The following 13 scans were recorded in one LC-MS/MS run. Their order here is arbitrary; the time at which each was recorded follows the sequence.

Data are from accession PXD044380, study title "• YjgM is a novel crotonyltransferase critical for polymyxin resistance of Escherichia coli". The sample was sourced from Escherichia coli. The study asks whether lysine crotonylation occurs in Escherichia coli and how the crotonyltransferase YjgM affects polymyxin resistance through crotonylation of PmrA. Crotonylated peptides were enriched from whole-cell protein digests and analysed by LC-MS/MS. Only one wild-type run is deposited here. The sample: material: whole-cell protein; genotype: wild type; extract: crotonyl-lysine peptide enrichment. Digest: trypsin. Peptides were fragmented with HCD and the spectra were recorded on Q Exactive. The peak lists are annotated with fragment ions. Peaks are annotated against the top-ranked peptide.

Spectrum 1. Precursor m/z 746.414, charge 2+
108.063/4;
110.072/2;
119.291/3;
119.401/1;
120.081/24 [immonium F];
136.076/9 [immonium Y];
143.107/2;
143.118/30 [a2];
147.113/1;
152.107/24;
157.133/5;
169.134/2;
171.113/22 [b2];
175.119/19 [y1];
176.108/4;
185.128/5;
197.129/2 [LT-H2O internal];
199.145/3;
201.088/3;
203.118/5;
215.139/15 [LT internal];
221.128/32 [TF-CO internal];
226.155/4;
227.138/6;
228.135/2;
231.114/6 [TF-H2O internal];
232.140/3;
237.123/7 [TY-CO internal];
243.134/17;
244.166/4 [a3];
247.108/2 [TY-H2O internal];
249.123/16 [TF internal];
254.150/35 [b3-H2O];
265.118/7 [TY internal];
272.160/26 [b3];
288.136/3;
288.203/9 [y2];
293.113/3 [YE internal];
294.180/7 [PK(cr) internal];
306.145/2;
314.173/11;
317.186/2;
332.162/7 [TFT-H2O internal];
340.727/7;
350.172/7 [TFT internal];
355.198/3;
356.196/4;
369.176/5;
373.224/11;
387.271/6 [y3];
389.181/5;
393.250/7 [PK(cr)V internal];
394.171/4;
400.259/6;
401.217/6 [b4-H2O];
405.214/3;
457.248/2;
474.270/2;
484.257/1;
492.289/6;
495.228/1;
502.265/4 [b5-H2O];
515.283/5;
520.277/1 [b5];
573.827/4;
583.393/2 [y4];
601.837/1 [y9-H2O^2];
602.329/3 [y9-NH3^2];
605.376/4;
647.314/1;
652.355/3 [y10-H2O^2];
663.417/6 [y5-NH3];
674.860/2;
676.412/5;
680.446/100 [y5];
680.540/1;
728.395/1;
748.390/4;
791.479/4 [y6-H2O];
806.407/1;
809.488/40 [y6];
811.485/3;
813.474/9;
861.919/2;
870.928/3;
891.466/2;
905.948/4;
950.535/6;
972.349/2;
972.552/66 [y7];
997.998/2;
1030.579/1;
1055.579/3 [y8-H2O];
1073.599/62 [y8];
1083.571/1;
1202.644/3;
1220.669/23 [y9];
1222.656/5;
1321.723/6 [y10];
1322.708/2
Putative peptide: GLTFTYEPK(cr)VLR (prob. 99%)
RT: 37.4 min

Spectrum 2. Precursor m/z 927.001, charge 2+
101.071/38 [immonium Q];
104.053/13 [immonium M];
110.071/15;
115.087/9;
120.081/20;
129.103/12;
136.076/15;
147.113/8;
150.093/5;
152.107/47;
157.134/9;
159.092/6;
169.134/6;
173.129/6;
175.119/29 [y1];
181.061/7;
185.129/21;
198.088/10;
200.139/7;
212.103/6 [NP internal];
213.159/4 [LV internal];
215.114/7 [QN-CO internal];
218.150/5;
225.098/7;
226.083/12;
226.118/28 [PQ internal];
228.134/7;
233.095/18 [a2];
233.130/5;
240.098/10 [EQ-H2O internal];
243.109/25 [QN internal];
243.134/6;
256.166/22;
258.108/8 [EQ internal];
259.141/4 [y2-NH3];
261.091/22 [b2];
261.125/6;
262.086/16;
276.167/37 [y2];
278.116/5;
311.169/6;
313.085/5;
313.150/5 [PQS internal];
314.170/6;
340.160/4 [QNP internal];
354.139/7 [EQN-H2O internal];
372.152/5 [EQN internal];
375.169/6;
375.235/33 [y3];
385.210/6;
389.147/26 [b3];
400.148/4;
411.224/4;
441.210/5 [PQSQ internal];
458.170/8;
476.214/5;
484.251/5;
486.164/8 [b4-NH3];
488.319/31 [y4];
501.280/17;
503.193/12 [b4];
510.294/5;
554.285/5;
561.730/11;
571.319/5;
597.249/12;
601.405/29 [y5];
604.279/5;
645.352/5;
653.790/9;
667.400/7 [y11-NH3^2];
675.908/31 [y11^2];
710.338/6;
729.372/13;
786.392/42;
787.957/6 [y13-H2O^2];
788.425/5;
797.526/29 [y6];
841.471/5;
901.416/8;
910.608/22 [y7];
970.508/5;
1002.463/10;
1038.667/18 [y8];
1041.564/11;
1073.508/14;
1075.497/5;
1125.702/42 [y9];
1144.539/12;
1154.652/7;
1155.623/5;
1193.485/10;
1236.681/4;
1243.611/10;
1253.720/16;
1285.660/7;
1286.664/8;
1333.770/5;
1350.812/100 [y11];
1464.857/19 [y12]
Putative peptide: MEQNPQSQLK(cr)LLVTR (prob. 99%)
RT: 38.2 min

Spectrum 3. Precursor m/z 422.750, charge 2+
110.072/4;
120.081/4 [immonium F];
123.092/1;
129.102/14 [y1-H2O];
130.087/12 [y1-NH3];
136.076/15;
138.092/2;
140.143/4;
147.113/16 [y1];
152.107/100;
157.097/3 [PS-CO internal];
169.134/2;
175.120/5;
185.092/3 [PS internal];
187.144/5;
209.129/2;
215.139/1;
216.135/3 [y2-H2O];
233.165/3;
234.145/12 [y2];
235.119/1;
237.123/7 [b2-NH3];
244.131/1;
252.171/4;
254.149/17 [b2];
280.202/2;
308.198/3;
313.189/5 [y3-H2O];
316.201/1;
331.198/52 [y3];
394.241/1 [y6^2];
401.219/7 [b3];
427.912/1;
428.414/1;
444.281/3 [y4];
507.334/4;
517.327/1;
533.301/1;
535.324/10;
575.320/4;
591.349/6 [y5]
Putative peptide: GK(cr)FIPSK (prob. 99%)
RT: 12.3 min

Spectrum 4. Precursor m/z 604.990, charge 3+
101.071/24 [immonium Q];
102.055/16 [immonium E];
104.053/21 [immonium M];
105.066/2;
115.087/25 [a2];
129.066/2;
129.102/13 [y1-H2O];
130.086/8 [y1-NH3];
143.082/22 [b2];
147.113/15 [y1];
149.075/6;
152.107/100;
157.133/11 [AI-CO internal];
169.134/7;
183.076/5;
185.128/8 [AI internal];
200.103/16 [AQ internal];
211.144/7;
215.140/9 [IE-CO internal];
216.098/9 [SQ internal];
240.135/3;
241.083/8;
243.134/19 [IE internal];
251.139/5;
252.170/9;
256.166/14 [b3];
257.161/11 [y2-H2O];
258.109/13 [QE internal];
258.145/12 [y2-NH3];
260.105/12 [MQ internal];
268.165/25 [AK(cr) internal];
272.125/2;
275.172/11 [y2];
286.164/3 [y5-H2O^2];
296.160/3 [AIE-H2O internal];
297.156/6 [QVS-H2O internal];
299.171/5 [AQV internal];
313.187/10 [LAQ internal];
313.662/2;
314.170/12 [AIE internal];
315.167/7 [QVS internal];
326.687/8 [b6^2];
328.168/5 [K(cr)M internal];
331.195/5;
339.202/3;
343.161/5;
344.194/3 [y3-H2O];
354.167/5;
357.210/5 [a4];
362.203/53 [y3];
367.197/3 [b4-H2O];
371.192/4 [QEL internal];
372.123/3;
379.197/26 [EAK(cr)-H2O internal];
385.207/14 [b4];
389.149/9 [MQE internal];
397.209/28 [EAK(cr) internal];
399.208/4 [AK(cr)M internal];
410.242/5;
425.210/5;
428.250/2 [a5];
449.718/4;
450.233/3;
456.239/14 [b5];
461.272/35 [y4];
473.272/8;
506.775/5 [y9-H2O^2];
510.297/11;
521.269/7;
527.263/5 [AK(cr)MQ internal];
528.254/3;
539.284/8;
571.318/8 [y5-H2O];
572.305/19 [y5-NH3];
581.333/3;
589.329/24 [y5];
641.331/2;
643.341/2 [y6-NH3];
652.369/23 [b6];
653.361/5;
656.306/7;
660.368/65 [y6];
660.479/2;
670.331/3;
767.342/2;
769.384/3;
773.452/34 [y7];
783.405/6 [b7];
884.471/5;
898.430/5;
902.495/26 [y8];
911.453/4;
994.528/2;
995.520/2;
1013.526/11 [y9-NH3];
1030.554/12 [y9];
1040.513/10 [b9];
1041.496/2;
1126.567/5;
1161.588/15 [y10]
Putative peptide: AAIEAK(cr)MQELAQVSQK (prob. 99%)
RT: 42.1 min

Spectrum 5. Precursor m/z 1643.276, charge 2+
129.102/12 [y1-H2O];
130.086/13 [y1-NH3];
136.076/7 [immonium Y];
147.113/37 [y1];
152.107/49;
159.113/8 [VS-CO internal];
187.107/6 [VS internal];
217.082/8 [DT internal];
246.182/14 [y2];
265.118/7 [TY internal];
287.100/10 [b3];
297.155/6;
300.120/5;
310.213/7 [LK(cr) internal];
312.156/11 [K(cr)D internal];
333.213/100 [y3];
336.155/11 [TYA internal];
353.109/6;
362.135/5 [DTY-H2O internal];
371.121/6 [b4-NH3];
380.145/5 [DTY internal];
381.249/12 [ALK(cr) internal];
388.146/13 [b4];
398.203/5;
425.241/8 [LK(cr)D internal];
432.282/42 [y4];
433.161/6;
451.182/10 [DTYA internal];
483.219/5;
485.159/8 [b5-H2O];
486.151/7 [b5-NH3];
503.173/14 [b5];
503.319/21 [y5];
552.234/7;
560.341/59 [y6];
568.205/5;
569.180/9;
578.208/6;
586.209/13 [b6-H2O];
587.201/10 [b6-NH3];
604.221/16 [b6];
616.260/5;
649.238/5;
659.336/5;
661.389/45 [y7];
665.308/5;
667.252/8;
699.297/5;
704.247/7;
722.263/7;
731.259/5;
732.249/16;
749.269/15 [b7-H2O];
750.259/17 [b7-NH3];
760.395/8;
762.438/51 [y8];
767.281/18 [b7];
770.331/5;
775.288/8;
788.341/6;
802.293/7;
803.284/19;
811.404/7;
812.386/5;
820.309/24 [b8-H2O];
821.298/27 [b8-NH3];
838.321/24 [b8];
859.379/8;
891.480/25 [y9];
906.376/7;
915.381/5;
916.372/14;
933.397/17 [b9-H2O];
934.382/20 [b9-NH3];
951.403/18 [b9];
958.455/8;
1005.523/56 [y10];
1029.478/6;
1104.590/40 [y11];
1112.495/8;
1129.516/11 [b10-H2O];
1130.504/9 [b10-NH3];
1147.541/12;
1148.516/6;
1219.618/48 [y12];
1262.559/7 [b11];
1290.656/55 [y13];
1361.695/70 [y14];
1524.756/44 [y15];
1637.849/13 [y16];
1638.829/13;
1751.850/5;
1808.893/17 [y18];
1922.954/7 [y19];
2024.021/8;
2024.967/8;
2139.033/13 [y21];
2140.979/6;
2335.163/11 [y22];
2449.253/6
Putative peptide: GNDTDTYALK(cr)DTNGNLYAADVNETTGAVSVK (prob. 99%)
RT: 35.5 min

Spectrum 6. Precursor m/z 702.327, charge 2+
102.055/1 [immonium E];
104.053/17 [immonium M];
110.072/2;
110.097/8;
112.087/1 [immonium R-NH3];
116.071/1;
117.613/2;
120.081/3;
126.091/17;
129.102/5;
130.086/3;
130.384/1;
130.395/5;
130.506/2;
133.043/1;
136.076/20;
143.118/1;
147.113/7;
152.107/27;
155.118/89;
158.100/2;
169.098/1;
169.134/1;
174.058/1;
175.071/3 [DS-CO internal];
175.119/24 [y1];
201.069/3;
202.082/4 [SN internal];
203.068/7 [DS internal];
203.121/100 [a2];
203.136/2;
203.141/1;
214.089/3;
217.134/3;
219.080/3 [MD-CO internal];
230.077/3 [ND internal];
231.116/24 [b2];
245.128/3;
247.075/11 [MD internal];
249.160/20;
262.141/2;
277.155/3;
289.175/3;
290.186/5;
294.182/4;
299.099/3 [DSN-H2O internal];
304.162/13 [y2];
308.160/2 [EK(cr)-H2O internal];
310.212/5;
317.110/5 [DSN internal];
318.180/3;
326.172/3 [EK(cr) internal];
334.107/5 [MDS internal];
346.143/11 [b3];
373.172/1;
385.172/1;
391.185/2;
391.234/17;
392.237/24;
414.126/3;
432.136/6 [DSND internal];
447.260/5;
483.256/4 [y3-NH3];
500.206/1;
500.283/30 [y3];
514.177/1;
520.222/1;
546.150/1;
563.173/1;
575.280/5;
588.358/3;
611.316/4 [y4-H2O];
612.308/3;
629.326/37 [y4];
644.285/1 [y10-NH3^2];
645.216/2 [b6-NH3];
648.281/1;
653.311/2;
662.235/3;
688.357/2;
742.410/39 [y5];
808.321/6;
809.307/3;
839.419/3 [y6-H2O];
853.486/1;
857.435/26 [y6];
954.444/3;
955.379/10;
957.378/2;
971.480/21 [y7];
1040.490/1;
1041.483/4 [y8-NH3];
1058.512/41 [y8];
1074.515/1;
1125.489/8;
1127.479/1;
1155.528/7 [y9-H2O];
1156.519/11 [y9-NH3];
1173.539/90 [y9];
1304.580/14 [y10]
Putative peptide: VMDSNDLEK(cr)ER (prob. 99%)
RT: 11.1 min

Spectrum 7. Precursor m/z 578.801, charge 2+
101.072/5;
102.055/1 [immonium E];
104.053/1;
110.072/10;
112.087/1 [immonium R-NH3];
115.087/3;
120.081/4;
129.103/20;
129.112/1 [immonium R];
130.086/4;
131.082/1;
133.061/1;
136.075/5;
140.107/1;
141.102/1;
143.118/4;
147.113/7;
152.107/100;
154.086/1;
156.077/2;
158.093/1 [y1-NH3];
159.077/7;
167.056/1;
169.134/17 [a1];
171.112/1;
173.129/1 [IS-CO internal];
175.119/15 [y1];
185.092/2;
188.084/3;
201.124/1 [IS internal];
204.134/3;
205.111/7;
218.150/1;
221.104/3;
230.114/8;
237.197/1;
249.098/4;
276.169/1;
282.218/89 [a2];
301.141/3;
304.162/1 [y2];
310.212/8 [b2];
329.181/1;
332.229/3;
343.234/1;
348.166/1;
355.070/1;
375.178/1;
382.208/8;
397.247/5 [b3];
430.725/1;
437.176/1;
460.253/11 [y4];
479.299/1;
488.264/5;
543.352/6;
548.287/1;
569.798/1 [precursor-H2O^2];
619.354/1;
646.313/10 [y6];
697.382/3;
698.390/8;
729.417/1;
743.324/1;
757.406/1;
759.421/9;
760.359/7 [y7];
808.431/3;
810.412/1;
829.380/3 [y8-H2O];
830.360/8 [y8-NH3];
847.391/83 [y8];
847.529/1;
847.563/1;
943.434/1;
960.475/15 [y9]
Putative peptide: K(cr)ISNGEGVER (prob. 99%)
RT: 4.7 min

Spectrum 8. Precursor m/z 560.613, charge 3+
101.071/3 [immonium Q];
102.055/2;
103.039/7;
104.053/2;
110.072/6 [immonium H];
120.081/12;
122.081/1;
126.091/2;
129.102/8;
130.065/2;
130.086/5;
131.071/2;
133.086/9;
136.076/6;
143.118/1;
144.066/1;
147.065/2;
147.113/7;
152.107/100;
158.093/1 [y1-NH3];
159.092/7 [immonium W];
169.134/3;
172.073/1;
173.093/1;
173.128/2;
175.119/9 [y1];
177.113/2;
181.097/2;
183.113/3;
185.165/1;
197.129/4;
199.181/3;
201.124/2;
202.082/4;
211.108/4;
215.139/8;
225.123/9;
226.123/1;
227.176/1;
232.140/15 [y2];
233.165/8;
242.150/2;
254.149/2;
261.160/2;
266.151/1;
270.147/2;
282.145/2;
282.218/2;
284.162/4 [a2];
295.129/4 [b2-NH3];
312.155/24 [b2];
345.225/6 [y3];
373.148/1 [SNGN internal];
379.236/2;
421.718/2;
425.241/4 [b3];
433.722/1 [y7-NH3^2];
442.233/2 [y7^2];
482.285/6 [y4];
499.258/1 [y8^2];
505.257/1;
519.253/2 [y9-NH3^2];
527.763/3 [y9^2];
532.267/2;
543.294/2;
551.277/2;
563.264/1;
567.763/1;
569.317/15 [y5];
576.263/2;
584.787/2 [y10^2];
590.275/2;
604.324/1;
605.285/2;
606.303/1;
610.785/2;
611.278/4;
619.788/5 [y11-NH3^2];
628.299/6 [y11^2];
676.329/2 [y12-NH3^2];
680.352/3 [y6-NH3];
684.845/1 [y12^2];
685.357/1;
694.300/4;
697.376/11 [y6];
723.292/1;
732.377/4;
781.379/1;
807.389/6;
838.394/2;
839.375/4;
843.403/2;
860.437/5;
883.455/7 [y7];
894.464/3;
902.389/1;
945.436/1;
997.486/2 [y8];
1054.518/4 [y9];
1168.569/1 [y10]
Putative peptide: DK(cr)ISNGNWQSHIGR (prob. 99%)
RT: 18.5 min

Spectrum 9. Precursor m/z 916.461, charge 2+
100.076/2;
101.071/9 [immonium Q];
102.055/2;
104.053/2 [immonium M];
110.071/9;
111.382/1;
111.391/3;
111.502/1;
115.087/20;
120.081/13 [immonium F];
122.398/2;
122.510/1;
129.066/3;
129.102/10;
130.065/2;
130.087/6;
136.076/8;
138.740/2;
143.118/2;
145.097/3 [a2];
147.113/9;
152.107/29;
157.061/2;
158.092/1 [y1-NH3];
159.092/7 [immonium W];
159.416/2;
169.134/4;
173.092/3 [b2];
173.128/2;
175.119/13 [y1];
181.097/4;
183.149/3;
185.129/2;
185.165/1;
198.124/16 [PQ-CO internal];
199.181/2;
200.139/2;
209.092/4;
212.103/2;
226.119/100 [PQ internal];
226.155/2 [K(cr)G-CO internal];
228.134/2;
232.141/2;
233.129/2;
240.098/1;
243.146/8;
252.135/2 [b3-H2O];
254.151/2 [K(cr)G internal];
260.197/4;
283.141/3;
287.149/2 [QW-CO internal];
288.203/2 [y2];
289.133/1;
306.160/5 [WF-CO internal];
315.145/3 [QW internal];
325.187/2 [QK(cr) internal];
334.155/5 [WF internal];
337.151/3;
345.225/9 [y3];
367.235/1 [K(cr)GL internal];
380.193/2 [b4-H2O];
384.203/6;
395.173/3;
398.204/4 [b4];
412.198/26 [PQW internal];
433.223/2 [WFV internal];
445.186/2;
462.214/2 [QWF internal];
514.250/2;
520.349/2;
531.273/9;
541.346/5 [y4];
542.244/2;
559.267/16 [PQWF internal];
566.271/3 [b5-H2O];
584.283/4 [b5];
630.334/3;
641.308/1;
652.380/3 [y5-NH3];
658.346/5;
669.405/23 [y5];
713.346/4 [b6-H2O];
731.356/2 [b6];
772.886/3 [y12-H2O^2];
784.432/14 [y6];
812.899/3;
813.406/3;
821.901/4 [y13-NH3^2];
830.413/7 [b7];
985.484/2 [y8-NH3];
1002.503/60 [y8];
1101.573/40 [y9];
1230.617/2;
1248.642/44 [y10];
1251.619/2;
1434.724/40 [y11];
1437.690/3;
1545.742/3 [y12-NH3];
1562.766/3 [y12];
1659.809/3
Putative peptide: ATPQWFVSMDQK(cr)GLR (prob. 99%)
RT: 41.1 min

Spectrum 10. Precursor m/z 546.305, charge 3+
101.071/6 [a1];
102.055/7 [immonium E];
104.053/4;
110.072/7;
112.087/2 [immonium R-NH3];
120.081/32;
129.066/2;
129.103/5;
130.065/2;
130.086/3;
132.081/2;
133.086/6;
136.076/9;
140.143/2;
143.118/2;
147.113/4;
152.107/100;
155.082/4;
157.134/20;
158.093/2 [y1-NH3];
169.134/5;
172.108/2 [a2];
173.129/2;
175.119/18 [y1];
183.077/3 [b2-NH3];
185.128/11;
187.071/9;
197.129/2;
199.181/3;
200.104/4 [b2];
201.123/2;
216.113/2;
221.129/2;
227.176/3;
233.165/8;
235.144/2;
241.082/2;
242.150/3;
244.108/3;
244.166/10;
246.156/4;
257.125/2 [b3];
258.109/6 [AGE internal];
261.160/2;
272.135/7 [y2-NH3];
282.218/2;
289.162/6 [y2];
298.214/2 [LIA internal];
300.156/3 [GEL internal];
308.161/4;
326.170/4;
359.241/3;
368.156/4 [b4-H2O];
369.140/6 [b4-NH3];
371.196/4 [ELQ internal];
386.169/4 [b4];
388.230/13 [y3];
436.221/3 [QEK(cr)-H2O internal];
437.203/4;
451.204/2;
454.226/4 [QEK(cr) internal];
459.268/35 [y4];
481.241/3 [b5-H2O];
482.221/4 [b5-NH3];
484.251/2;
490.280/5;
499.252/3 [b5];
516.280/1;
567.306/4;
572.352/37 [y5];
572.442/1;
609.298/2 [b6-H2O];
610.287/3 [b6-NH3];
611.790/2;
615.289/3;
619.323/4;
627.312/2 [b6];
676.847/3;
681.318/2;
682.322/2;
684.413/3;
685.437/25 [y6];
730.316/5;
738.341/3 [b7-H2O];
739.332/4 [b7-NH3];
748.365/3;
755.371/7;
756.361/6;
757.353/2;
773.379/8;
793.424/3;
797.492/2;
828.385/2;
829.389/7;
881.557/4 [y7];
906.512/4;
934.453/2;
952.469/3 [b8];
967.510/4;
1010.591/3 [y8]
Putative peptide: QAGELQEK(cr)LIAVNR (prob. 99%)
RT: 31.6 min

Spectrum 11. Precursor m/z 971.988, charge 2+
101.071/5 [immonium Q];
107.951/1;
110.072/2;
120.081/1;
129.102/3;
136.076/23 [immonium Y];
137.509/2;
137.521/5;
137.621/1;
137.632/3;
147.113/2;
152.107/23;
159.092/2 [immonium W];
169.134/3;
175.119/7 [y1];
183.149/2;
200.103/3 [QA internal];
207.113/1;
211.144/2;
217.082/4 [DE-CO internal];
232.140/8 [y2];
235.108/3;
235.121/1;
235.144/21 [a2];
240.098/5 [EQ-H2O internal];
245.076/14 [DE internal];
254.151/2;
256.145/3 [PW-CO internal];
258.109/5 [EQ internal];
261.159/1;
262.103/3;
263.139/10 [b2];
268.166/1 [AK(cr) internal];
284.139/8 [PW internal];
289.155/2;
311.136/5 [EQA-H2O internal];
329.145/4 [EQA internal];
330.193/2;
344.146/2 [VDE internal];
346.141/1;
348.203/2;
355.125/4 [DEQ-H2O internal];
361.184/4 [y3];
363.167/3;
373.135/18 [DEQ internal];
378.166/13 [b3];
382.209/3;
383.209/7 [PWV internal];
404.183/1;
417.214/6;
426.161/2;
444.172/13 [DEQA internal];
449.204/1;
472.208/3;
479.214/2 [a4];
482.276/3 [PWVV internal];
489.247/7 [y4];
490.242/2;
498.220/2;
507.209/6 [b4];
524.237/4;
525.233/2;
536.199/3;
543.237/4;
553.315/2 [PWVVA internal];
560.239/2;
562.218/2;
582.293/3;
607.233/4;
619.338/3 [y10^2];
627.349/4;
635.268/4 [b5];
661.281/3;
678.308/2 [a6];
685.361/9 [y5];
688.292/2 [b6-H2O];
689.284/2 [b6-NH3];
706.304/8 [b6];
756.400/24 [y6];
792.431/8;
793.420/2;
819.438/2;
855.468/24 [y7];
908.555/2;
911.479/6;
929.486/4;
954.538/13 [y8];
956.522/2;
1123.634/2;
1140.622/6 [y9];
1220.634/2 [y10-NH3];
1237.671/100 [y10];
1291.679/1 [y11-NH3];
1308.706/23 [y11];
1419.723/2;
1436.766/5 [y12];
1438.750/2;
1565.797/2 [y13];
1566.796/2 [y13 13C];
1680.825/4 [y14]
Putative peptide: YVDEQAPWVVAK(cr)QEGR (prob. 99%)
RT: 32.7 min

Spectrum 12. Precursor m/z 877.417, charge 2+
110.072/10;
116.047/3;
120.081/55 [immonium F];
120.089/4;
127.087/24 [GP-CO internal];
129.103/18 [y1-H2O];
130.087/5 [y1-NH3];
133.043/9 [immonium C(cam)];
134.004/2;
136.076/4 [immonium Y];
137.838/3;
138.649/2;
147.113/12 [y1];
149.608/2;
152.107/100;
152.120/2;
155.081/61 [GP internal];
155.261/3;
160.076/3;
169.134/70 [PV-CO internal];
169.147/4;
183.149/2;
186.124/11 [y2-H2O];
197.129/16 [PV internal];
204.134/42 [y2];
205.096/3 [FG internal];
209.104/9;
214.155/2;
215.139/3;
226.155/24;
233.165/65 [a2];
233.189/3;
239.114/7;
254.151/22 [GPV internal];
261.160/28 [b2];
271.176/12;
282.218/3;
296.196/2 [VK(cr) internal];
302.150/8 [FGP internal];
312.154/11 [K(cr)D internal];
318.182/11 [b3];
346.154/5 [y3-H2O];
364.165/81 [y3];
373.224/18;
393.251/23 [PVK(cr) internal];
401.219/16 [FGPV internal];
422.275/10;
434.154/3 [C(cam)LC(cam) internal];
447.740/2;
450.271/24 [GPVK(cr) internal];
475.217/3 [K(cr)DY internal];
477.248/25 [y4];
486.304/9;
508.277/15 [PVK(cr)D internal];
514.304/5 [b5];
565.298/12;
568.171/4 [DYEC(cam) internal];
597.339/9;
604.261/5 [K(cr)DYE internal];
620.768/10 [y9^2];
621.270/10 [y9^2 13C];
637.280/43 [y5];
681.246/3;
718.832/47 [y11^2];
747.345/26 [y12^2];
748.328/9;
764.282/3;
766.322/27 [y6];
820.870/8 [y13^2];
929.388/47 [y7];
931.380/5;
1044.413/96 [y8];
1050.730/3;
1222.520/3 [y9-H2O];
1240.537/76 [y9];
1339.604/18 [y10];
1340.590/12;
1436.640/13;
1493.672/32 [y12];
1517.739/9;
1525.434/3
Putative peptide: IFGPVK(cr)DYEC(cam)LC(cam)GK (prob. 99%)
RT: 33.8 min

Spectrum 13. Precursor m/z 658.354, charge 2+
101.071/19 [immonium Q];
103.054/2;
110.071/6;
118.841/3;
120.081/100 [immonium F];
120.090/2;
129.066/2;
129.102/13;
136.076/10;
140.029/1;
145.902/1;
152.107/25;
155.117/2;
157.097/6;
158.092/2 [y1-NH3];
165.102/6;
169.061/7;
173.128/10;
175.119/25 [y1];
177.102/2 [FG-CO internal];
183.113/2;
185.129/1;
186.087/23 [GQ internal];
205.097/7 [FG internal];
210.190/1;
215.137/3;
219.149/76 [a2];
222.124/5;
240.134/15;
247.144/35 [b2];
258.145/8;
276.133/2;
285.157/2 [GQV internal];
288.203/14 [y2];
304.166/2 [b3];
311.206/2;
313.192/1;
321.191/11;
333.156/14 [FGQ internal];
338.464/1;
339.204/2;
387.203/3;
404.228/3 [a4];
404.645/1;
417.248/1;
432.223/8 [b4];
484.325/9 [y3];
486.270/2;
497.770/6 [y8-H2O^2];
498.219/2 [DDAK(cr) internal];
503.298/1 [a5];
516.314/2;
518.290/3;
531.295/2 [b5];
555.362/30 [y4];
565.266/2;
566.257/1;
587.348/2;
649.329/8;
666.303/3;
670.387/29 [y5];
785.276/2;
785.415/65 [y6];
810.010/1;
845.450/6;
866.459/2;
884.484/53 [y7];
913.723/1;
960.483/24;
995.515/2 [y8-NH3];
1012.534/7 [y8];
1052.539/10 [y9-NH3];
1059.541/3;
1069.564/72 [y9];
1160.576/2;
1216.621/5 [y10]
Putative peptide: VFGQVDDAK(cr)LR (prob. 99%)
RT: 22.4 min